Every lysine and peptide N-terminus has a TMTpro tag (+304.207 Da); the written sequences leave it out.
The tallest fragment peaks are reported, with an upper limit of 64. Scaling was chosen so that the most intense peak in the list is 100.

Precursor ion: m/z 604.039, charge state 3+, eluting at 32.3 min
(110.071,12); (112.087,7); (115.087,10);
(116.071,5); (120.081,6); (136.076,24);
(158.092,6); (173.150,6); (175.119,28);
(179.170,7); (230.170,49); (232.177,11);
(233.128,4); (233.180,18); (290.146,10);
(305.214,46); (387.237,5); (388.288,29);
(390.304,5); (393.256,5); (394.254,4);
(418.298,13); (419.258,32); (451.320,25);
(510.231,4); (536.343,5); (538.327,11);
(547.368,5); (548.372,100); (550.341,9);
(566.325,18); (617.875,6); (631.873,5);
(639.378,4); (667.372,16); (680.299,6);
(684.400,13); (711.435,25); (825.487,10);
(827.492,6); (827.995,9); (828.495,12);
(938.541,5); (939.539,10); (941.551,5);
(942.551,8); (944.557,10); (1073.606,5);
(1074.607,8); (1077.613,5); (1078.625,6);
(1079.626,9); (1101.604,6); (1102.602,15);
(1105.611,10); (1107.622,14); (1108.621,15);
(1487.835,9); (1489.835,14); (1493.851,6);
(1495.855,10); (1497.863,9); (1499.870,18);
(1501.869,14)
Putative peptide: NFTKYPK - 99%
Modified residues: only the fixed ones | Explained intensity: 38% | Cleavages seen: 6 of 6 | Protein match: Poly [ADP-ribose] polymerase 1 (PARP1, P09874) | Position in protein: 630-636 | Taxon: Homo sapiens | Measured neutral mass: 1809.095 Da | Residues the ladder does not order: none
Peak identities: 548.37 [y2+], 305.21 [tag ion], 419.26 [b1+], 451.32 [y1+], 711.44 [y3+], 136.08 [Imm-Y], 566.33 [b2+], 667.37 [b3+], 538.33 [a2+], 550.34 [b4++], 120.08 [Imm-F], 631.87 [b5++], 639.38 [a3+]

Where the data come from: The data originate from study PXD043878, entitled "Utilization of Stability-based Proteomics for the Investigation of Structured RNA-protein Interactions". The biological source of the sample is Homo sapiens. Recorded for this sample: strain: LNCaP; material: nuclear lysate. Digestion was done with trypsin. Tandem mass spectra were obtained on Orbitrap Exploris 480 by means of HCD fragmentation.